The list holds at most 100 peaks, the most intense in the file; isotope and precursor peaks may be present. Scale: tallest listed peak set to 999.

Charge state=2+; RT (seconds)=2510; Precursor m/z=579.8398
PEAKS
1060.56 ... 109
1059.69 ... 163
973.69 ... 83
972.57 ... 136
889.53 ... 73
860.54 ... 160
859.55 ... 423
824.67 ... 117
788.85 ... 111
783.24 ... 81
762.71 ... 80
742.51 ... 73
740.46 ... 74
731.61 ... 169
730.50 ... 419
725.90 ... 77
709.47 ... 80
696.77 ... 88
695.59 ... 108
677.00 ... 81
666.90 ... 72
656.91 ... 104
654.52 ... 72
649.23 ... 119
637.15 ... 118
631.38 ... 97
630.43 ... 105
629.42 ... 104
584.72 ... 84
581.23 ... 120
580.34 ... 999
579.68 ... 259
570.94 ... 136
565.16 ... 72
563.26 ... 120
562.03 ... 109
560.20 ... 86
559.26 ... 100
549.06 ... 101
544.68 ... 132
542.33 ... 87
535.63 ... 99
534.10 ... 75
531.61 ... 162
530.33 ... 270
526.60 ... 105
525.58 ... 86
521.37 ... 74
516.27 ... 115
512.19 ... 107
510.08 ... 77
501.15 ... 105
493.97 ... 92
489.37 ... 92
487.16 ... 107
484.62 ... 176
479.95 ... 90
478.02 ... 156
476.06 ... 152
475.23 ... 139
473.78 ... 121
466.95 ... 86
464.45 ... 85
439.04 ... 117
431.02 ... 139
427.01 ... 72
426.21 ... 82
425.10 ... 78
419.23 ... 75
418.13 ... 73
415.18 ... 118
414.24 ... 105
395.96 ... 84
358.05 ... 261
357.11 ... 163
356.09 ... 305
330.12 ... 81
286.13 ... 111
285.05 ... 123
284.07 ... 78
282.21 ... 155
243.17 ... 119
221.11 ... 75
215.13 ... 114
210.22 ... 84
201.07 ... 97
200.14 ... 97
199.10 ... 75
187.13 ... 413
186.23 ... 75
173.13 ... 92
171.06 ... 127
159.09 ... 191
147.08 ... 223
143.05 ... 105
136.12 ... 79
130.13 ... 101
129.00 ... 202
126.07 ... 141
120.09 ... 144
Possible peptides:
- VSLETVVNAVK [high]
Modifications: none | Monoisotopic mass: 1157.6656 Da | Error: -0.5 ppm | Intensity explained: 25% | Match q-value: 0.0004 | Protein match: Bacterioferritin-associated ferredoxin (Ccel_1669, B8I2M7) | Location: 62-72 | Neutral mass: 1157.665 Da | Order taken from the database: T5-V10
Peak identities: 147.08 y_1 | 730.50 y_7 | 859.55 y_8 | 972.57 y_9 | 1059.69 y_10 | 187.13 b_2 | 414.24 y_4-NH3 | 282.21 b_3-H2O | 159.09 a_2 | 530.33 y_5 or b_5 | 629.42 y_6 or b_6 | 570.94 precursor-H2O²⁺ | 731.61 y_7 M+1 | 860.54 y_8 M+1 | 973.69 y_9 M+1 | 1060.56 y_10 M+1

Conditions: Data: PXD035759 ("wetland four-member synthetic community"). Sample details: organism: Ruminiclostridium cellulolyticum + Desulfovibrio vulgaris + Methanospirillum hungatei + Methanosaeta concilii; strain: H10 + Hildenborough + JF-1 + GP6; material: cells (quad-culture cell pellet); medium: modified VM medium with 10 g/L cellulose. Enzyme: trypsin. Acquisition details: instrument LTQ Orbitrap Elite, fragmentation HCD. Fragment m/z values are accurate only to about 0.5.